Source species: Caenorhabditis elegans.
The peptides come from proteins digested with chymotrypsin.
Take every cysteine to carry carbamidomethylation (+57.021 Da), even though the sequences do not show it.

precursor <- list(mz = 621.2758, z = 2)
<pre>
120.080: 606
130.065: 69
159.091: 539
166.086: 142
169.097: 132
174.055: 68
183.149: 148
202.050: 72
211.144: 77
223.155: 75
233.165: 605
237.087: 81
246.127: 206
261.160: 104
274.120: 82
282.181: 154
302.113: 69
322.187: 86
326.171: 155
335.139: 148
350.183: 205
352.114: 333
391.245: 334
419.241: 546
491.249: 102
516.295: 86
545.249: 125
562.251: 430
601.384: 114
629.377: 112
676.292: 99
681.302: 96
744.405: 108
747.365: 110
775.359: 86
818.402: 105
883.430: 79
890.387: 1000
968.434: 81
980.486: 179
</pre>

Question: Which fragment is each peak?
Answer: 166.086 -> y1, 968.434 -> y7, 274.120 -> b2, 545.249 -> b4, 676.292 -> b5, 775.359 -> b6, 890.387 -> b7, 246.127 -> a2, 747.365 -> a6, 120.080 -> immonium F, 159.091 -> immonium W

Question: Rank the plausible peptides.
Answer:
- CIDRMVDWF | 99%